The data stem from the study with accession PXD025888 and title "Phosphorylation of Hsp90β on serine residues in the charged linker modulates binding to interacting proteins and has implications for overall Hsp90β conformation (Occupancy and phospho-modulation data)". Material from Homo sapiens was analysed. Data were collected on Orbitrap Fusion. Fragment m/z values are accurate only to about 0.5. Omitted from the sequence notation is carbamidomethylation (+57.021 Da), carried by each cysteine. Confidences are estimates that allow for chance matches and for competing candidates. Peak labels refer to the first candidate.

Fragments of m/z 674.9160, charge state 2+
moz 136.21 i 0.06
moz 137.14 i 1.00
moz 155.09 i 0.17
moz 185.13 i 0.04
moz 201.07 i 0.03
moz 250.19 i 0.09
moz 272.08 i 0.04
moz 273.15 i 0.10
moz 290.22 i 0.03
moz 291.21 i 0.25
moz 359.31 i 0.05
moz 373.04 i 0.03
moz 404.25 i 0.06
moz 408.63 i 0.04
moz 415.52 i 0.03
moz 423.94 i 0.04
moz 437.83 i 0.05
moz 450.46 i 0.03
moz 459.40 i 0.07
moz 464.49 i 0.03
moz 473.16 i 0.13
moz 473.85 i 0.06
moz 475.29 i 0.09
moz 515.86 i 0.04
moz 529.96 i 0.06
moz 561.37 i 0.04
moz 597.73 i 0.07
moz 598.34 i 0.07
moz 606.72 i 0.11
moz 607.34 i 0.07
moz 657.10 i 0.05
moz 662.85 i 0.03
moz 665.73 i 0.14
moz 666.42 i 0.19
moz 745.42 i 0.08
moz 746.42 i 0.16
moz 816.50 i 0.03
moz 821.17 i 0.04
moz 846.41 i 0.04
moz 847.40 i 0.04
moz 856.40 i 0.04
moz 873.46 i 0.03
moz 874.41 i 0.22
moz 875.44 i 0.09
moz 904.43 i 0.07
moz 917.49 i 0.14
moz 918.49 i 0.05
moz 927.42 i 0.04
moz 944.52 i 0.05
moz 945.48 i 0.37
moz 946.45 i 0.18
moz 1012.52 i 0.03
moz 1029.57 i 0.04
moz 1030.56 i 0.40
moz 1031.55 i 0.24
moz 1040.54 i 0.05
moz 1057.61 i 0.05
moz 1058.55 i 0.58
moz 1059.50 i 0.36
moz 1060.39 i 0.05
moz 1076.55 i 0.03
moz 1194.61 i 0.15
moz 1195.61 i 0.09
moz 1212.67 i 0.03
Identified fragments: 155.09 (y1 +K(+8)), 291.21 (y2 +K(+8)), 475.29 (y4 +AL), 917.49 (y8), 459.40 (y8++), 561.37 (b4), 745.42 (b6 +LA), 874.41 (b7 +E), 945.48 (b8 +A), 473.16 (b8++), 1058.55 (b9 +L), 1194.61 (b10 +K(+8)), 137.14 (y1-H2O), 273.15 (y2-H2O), 1029.57 (y9-NH3), 856.40 (b7-H2O), 927.42 (b8-H2O), 1040.54 (b9-H2O), 846.41 (a7), 1030.56 (a9), 665.73 (p-H2O++), 875.44 (b7 isotope), 918.49 (y8 isotope), 946.45 (b8 isotope), 1059.50 (b9 isotope), 1195.61 (b10 isotope)
Likeliest peptide: R(+10)K(+8)EELAEALK(+8)K(+8)
Reliability: 99%
Molecular formula: C33[13C]24H103N7[15N]10O18; Precursor error: -0.1 ppm; Bonds covered: 7 of 10; From protein: DNA replication licensing factor MCM4 (MCM4, P33991); Taxon: Homo sapiens; Precursor neutral mass: 1347.817 Da; Stretches of unproven order: R1-E3, L5-A6